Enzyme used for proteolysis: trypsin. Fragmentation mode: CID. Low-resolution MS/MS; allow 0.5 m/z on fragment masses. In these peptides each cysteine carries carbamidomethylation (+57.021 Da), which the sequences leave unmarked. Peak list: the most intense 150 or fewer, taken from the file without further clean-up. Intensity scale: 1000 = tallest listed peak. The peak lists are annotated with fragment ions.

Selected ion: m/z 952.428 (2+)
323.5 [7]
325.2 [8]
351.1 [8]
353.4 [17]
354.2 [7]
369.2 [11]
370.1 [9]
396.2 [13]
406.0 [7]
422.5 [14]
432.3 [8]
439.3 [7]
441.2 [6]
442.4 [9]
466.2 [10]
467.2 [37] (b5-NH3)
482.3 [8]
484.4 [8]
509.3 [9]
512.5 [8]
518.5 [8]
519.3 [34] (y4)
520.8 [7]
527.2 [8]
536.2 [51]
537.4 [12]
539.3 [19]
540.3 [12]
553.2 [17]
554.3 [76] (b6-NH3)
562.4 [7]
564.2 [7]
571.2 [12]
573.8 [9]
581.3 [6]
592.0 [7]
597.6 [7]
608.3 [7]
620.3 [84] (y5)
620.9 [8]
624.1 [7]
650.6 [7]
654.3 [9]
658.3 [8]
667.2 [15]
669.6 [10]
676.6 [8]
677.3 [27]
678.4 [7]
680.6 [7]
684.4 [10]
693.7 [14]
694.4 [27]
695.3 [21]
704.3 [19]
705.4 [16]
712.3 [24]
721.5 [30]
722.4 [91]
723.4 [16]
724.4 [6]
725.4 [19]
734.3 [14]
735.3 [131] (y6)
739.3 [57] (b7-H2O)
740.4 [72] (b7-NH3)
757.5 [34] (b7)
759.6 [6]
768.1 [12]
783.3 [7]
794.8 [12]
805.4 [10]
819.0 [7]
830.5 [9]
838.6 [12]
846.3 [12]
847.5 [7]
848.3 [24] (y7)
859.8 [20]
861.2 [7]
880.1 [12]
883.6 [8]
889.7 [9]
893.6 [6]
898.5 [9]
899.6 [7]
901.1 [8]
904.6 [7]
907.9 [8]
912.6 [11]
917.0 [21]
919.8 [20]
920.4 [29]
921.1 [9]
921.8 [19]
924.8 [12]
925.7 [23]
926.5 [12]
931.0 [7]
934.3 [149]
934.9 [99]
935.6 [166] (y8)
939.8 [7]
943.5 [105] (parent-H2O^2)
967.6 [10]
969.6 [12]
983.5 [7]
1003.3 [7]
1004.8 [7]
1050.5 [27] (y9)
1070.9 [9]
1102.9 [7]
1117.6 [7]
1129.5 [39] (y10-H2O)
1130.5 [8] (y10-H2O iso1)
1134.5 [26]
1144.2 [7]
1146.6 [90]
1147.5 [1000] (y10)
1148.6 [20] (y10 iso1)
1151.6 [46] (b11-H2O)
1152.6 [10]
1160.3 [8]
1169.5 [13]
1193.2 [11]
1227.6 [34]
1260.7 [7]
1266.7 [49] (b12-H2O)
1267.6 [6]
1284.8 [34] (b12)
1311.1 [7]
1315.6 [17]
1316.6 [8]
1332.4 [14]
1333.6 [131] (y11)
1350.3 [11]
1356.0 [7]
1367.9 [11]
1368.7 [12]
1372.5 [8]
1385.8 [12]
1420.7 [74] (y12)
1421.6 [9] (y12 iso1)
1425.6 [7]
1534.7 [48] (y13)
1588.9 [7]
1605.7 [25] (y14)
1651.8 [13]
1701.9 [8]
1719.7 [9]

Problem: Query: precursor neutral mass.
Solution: The neutral mass is 1902.841 Da, from (m/z − 1.00728) × 2.

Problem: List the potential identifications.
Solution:
1) QGIANSWPDSIDTSCSR(+10) [near certain, 99%]

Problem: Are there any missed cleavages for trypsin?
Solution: No site was missed.